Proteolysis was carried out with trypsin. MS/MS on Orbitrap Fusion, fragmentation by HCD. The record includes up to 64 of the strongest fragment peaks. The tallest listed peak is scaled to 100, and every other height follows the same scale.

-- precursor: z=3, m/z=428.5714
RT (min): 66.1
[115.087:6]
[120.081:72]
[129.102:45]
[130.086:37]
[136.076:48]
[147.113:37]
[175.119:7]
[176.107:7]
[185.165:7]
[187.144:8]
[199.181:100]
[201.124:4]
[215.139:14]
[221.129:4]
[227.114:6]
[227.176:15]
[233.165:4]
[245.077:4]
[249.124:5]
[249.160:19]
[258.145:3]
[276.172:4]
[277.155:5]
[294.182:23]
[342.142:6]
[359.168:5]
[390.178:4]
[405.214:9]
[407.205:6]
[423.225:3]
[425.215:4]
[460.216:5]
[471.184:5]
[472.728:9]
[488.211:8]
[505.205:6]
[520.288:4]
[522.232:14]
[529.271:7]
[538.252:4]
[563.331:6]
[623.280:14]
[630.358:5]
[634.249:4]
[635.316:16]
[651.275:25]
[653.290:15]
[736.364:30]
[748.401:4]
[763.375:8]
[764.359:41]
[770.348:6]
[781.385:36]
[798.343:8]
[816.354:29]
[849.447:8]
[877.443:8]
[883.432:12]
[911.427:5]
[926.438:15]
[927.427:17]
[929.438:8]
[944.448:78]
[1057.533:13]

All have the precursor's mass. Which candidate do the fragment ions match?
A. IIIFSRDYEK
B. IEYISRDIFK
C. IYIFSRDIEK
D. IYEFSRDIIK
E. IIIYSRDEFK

E (IIIYSRDEFK).

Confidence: 99%
Peak annotations:
- imm(F), 120.081
- y1-H2O, 129.102
- y1-NH3, 130.086
- imm(Y), 136.076
- y1, 147.113
- a2, 199.181
- b2, 227.176
- int. DE, 245.077
- y2-H2O, 276.172
- y2-NH3, 277.155
- y2, 294.182
- int. SRD, 359.168
- y3-H2O, 405.214
- int. YSR, 407.205
- y3, 423.225
- y7²⁺, 472.728
- int. SRDE, 488.211
- int. IYSR, 520.288
- int. YSRD, 522.232
- y8²⁺, 529.271
- y4, 538.252
- y6-H2O, 763.375
- y6-NH3, 764.359
- y6, 781.385
- y7-H2O, 926.438
- y7-NH3, 927.427
- y7, 944.448
- y8, 1057.533